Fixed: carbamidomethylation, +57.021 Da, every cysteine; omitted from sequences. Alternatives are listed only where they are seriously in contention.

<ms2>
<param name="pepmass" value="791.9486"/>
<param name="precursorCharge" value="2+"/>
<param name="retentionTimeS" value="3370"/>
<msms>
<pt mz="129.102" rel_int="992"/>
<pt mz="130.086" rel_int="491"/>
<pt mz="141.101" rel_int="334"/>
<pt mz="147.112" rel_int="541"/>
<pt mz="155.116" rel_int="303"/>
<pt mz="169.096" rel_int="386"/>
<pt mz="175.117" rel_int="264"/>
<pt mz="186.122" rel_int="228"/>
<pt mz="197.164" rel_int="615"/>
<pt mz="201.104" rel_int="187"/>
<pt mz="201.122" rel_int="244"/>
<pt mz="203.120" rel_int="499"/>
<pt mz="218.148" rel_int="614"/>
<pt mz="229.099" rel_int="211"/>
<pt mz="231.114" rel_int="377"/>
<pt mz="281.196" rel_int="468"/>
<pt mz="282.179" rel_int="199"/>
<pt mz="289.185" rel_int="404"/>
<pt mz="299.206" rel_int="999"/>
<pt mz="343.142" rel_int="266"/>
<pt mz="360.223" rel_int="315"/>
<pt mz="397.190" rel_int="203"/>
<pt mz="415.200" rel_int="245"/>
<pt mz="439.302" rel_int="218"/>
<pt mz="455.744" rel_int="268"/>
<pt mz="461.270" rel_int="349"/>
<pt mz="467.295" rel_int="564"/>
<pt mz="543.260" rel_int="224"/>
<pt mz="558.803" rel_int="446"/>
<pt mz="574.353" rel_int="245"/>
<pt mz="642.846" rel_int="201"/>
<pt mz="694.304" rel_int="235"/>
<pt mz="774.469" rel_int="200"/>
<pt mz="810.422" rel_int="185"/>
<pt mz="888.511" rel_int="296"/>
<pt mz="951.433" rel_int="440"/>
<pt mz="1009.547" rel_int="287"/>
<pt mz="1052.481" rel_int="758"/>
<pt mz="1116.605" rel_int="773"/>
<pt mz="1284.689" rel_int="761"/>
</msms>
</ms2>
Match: KGLPAPMNTVLTAAAK
Confidence: 0.99
Not ruled out: none in contention
Mods: none | Calculated monoisotopic mass: 1581.8912 Da | Explained intensity: 73% | Bond coverage: 12 of 15 | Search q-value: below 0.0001 | Taxon: Nitrospira moscoviensis | Measured neutral mass: 1581.883 Da
Fragment assignments: b3 = 299.206, y1-H2O = 129.102, y11 = 1116.605, y13 = 1284.689, y2 = 218.148, b5 = 467.295, y1 = 147.112, y1-NH3 = 130.086, b3-H2O = 281.196, y11²⁺ = 558.803, y3 = 289.185, b2-NH3 = 169.096, y5 = 461.270, y4 = 360.223, y9 = 888.511, b10 = 1009.547, b9²⁺ = 455.744, internal PMN = 343.142, y6 = 574.353, y2-NH3 = 201.122, b2 = 186.122, internal PMNTV = 543.260, a5 = 439.302, internal PM = 229.099, internal PAPM = 397.190, y13²⁺ = 642.846, y8 = 774.469, b3-NH3 = 282.179, internal PM-CO = 201.104

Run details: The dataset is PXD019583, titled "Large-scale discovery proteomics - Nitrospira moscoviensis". Source organism: Nitrospira moscoviensis. Proteolysis was carried out with trypsin. Measured on Q Exactive.